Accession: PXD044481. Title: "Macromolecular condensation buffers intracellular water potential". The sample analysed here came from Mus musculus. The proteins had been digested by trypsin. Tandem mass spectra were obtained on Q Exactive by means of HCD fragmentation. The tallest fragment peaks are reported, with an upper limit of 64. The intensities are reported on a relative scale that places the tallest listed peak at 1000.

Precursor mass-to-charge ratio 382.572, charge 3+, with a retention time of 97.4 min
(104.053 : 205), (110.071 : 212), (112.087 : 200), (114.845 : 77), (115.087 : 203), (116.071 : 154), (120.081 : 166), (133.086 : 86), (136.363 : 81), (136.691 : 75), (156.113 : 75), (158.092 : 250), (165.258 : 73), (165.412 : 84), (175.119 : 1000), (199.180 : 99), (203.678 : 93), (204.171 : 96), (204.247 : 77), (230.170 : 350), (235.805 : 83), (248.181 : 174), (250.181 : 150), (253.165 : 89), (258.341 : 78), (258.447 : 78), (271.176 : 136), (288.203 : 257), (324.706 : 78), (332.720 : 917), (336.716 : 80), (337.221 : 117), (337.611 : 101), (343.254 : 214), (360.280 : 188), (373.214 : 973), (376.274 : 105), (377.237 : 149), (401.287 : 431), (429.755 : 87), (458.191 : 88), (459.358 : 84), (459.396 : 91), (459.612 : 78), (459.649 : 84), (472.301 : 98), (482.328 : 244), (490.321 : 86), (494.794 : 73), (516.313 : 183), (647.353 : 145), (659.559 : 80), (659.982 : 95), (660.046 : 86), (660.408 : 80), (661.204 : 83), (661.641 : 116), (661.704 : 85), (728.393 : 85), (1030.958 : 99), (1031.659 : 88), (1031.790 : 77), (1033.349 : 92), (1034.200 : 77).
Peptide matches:
1. [TMT6plex]-LRMDLIR (prob. 99%)
Modified residues: a TMT 6/10/11-plex tag on the N-terminus; Elemental formula: C47[13C]4H93N14[15N]O12S; Calculated mass: 1144.6953 Da; Matched intensity: 47%; Cleavages seen: 6 of 6; Protein: Serine/threonine-protein kinase TAO3 (Taok3, Q8BYC6); Position in protein: 670-676; Neutral mass: 1144.694 Da
Annotated peaks:
175.119	y1
288.203	y2
401.287	y3
516.313	y4
647.353	y5
343.254	b1
250.181	b2++
373.214	b4++
429.755	b5++
158.092	y1-NH3
271.176	y2-NH3
482.328	b2-NH3
728.393	b4-NH3
104.053	immonium M
112.087	immonium R-NH3
230.170	intact tag